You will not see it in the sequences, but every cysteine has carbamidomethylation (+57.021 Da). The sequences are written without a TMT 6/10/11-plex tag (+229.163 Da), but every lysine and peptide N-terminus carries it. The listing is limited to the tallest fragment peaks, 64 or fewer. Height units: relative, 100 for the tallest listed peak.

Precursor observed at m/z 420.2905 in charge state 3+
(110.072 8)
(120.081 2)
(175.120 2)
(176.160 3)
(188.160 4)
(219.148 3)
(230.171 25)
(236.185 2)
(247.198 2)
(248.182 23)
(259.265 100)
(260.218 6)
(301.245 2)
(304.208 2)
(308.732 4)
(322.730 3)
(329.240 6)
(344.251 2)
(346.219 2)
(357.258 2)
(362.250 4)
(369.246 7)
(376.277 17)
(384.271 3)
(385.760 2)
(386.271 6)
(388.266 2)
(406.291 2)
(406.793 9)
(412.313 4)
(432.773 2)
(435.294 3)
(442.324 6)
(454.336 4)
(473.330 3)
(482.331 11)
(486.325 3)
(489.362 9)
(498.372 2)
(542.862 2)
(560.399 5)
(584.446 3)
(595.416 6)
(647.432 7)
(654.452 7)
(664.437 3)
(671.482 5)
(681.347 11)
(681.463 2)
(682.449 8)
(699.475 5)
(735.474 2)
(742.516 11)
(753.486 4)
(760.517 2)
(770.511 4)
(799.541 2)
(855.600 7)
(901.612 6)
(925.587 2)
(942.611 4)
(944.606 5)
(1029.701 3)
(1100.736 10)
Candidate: RLISALK
Posterior probability: 0.75
Alternative assignments: RILSALK (confidence 0.25)
Mass alone cannot separate the I and L versions.
Ion assignments for the leading candidate: 230.171 [whole tag], 376.277 [y1], 385.760 [b5^2+], 386.271 [b1], 482.331 [b2-NH3], 489.362 [y2], 560.399 [y3], 584.446 [a3], 595.416 [b3-NH3], 647.432 [y4], 671.482 [a4], 681.463 [b4-H2O], 682.449 [b4-NH3], 699.475 [b4], 742.516 [a5], 753.486 [b5-NH3], 760.517 [y5], 770.511 [b5]

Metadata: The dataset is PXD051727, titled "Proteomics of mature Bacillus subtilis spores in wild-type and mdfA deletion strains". This one is from Bacillus subtilis PY79. Conditions of this sample: strain: PY79; material: mature spores; extract: high pH reversed-phase peptide fraction; fraction: 8. Enzymatic digestion was performed using trypsin. MS instrument: Orbitrap Fusion.